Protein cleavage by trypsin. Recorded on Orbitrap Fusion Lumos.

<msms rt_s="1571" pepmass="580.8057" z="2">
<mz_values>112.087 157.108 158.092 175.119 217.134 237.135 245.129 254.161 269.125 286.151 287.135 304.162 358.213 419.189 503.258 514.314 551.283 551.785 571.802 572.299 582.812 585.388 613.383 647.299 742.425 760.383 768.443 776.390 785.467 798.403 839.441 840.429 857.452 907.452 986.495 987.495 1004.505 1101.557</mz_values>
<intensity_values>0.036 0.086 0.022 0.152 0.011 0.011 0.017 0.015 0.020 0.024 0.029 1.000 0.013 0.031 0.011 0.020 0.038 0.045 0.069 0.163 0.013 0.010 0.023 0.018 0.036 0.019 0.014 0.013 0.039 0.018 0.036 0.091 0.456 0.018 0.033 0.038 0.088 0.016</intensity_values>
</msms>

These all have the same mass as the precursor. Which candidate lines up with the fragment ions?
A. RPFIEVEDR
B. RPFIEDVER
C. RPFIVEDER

Choice C (RPFIVEDER). Ion matches (b and y): 10 for A, 10 for B and 13 for C.

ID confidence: 99%
Peak assignments:
* 304.16 = y_2
* 857.45 = b_7
* 572.30 = parent-NH3++
* 175.12 = y_1
* 840.43 = b_7-NH3
* 1004.51 = y_8
* 157.11 = y_1-H2O
* 571.80 = parent-H2O++
* 987.50 = b_8 M+1
* 839.44 = b_7-H2O
* 112.09 = Imm-R-NH3
* 742.43 = b_6
* 986.50 = b_8
* 419.19 = y_3
* 287.14 = y_2-NH3
* 286.15 = y_2-H2O
* 613.38 = b_5
* 158.09 = y_1-NH3
* 514.31 = b_4
* 760.38 = y_6
* 907.45 = y_7
* 647.30 = y_5
* 245.13 = int PF
* 254.16 = b_2
* 358.21 = int PFI
* 237.14 = b_2-NH3
* 217.13 = int PF-CO
* 585.39 = a_5